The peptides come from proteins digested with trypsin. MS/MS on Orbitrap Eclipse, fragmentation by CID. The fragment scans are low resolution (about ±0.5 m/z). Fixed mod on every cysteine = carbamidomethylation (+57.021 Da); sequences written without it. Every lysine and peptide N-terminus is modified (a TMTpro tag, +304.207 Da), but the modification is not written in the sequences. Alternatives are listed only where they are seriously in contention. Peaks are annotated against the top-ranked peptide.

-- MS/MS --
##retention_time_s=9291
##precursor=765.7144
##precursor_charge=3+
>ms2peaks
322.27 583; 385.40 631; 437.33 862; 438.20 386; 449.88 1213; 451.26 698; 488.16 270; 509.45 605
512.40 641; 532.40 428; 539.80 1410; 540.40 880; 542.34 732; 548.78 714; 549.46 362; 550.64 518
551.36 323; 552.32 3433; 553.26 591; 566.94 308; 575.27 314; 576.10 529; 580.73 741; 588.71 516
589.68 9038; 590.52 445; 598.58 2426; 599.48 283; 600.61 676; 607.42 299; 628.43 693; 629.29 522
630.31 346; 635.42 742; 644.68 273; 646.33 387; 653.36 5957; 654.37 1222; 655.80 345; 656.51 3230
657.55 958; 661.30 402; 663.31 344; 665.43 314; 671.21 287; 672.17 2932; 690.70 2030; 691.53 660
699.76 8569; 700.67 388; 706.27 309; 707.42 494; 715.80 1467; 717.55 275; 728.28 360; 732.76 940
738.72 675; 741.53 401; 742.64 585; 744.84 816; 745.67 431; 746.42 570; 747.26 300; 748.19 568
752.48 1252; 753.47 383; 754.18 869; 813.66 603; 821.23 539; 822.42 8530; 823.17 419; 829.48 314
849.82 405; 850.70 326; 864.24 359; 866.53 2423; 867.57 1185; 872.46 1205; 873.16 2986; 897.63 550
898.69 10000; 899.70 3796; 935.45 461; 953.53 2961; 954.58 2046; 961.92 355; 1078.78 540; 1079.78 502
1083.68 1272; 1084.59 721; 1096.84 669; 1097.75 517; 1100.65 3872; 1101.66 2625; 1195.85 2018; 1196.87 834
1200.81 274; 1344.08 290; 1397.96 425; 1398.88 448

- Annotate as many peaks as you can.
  {"322.27": "y2", "437.33": "y3", "552.32": "y4", "653.36": "y5", "752.48": "y6", "866.53": "y7", "953.53": "y8", "1100.65": "y9", "600.61": "y10^2", "699.76": "y12^2", "509.45": "b2", "656.51": "b3", "898.69": "b5", "449.88": "b5^2", "1096.84": "b7", "1195.85": "b8", "598.58": "b8^2", "672.17": "b9^2", "715.80": "b10^2", "822.42": "b12^2", "872.46": "b13^2", "635.42": "y5-H2O", "690.70": "y12-H2O^2", "1078.78": "b7-H2O", "589.68": "b8-H2O^2", "553.26": "y4 13C", "654.37": "y5 13C", "657.55": "b3 13C", "753.47": "y6 13C", "867.57": "y7 13C", "899.70": "b5 13C", "954.58": "y8 13C", "1097.75": "b7 13C", "1101.66": "y9 13C", "1196.87": "b8 13C"}

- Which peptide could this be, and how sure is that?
  1) GFFIEPTVFSNVTDDM(ox)R (confidence 0.99)

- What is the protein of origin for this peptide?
  Retinal dehydrogenase 2 (ALDH1A2, O94788), residues 396 to 412.

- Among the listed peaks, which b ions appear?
  b2, b3, b5, b7, b8, b9, b10, b12 and b13.